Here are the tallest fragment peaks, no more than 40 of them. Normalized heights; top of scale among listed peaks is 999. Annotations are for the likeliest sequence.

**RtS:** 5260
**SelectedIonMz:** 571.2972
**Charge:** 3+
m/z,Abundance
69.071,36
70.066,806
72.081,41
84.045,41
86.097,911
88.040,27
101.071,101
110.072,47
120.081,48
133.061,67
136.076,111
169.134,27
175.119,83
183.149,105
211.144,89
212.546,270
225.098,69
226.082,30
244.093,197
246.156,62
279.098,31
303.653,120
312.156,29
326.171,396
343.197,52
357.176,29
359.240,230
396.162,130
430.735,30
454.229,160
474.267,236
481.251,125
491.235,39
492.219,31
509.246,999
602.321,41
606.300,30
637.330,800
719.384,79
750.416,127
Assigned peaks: y1 +R = 175.12, y2 +A = 246.16, y3 +I = 359.24, y4 +D = 474.27, y5 +Y = 637.33, y6 +I = 750.42, y10^2 = 602.32, b2 +HS = 225.10, b4 +GN = 396.16, b5 +I = 509.25, b6 +P = 606.30, b6^2 = 303.65, b7 +L = 719.38, y7-18^2 = 430.74, b5-18 = 491.24, b5-17 = 492.22, a5 = 481.25, internal IP-28 = 183.15, internal IP = 211.14, internal DQ = 244.09, internal YD = 279.10, internal PLD = 326.17, internal LDQ = 357.18, internal PLDQ = 454.23, immonium P = 70.07, immonium Q-17 = 84.05, immonium L/I = 86.10, immonium D = 88.04, immonium Q = 101.07, immonium H = 110.07, immonium Y = 136.08
Proposed peptide: HSGNIPLDQIYDIAR
Certainty: almost certain, 99%
Mods: none
Theoretical neutral mass: 1710.8689 Da
Precursor error: +0.5 ppm
Matched intensity: 91%
Bond coverage: 11 of 14
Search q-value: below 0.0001
Measured neutral mass: 1710.870 Da
Order not shown by the fragments: H1-S2, G3-N4, D8-Q9

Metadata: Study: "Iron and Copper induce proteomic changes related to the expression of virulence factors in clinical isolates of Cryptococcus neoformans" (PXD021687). Taxonomy: Cryptococcus neoformans VNI. Cells were broken by bead beating in lysis buffer and the cytoplasmic extract was cleaned on a concentrator gel. Proteins were reduced, alkylated and digested in-gel with trypsin. Label-free nanoLC-MS/MS was run on an EASY-nLC1000 with a Q Exactive HF. Protein digestion was performed with trypsin. The instrument in this experiment was Q Exactive HF.